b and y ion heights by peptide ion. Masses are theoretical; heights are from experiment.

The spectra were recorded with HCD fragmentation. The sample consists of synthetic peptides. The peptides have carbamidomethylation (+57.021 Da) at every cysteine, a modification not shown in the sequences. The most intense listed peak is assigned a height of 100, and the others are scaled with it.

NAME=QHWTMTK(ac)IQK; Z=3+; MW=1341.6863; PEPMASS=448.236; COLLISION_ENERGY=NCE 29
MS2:
- (147.113, 34) "y(1)"
- (194.631, 1) "y(3)++"
- (266.125, 20) "b(2)"
- (275.171, 27) "y(2)"
- (277.130, 1) "b(4)++"
- (279.684, 5) "y(4)++"
- (330.208, 8) "y(5)++"
- (388.255, 47) "y(3)"
- (395.728, 3) "y(6)++"
- (452.204, 17) "b(3)"
- (553.252, 39) "b(4)"
- (558.361, 63) "y(4)"
- (659.409, 100) "y(5)"
- (684.292, 11) "b(5)"
- (785.340, 8) "b(6)"
- (790.449, 13) "y(6)"
- (955.445, 2) "b(7)"

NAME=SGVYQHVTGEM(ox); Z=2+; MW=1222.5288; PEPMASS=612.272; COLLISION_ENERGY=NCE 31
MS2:
- (145.061, 9) "b(2)"
- (166.053, 100) "y(1)"
- (244.129, 29) "b(3)"
- (295.096, 7) "y(2)"
- (352.117, 17) "y(3)"
- (407.193, 3) "b(4)"
- (453.165, 18) "y(4)"
- (490.711, 4) "y(8)++"
- (529.749, 1) "b(10)++"
- (535.251, 4) "b(5)"
- (540.245, 2) "y(9)++"
- (552.233, 5) "y(5)"
- (568.756, 1) "y(10)++"
- (672.310, 18) "b(6)"
- (689.292, 16) "y(6)"
- (771.378, 23) "b(7)"
- (817.351, 10) "y(7)"
- (872.426, 19) "b(8)"
- (929.448, 8) "b(9)"
- (980.414, 38) "y(8)"
- (1058.490, 25) "b(10)"
- (1079.483, 3) "y(9)"

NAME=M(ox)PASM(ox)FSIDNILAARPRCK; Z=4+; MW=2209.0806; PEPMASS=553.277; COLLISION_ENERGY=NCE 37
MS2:
- (147.113, 5) "y(1)"
- (245.095, 12) "b(2)"
- (307.143, 4) "y(2)"
- (316.133, 8) "b(3)"
- (403.165, 16) "b(4)"
- (429.740, 13) "y(7)++"
- (486.282, 42) "y(8)++"
- (542.824, 17) "y(9)++"
- (550.200, 37) "b(5)"
- (560.297, 11) "y(4)"
- (599.846, 58) "y(10)++"
- (657.359, 100) "y(11)++"
- (688.356, 1) "y(18)+++"
- (697.268, 14) "b(6)"
- (713.901, 55) "y(12)++"
- (716.398, 1) "y(5)"
- (757.417, 21) "y(13)++"
- (784.300, 7) "b(7)"
- (787.436, 2) "y(6)"
- (830.951, 6) "y(14)++"
- (858.473, 3) "y(7)"
- (971.557, 1) "y(8)"

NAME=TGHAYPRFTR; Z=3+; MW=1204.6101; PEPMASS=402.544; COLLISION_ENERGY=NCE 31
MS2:
- (159.076, 3) "b(2)"
- (175.119, 7) "y(1)"
- (276.167, 2) "y(2)"
- (296.135, 5) "b(3)"
- (338.698, 8) "y(5)++"
- (367.172, 1) "b(4)"
- (420.230, 19) "y(6)++"
- (423.235, 6) "y(3)"
- (455.748, 100) "y(7)++"
- (516.257, 2) "b(9)++"
- (524.278, 19) "y(8)++"
- (552.789, 15) "y(9)++"
- (676.389, 1) "y(5)"

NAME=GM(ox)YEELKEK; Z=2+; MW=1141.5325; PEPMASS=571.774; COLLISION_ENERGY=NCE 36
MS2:
- (147.113, 27) "y(1)"
- (205.064, 75) "b(2)"
- (276.155, 31) "y(2)"
- (368.127, 12) "b(3)"
- (404.250, 45) "y(3)"
- (469.745, 18) "y(7)++"
- (497.170, 3) "b(4)"
- (517.334, 35) "y(4)"
- (543.263, 6) "y(8)++"
- (646.377, 42) "y(5)"
- (775.420, 58) "y(6)"
- (938.483, 100) "y(7)"

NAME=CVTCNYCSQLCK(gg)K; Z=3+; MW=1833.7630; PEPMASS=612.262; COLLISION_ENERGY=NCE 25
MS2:
- (147.113, 14) "y(1)"
- (260.106, 23) "b(2)"
- (361.154, 8) "b(3)"
- (389.251, 10) "y(2)"
- (439.232, 8) "y(6)++"
- (519.247, 12) "y(7)++"
- (549.281, 36) "y(3)"
- (635.228, 25) "b(5)"
- (657.800, 9) "y(9)++"
- (662.365, 36) "y(4)"
- (737.815, 10) "y(10)++"
- (788.339, 100) "y(11)++"
- (790.424, 18) "y(5)"
- (798.291, 19) "b(6)"
- (837.873, 7) "y(12)++"
- (877.456, 42) "y(6)"
- (1037.487, 29) "y(7)"

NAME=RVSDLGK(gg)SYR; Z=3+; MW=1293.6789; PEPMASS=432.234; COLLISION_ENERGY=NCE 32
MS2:
- (175.119, 9) "y(1)"
- (256.177, 3) "b(2)"
- (334.180, 13) "y(4)++"
- (338.182, 11) "y(2)"
- (343.209, 3) "b(3)"
- (362.690, 2) "y(5)++"
- (419.233, 2) "y(6)++"
- (425.214, 69) "y(3)"
- (435.743, 1) "b(7)++"
- (458.236, 100) "b(4)"
- (571.320, 12) "b(5)"
- (628.341, 18) "b(6)"
- (667.352, 23) "y(4)"
- (724.374, 24) "y(5)"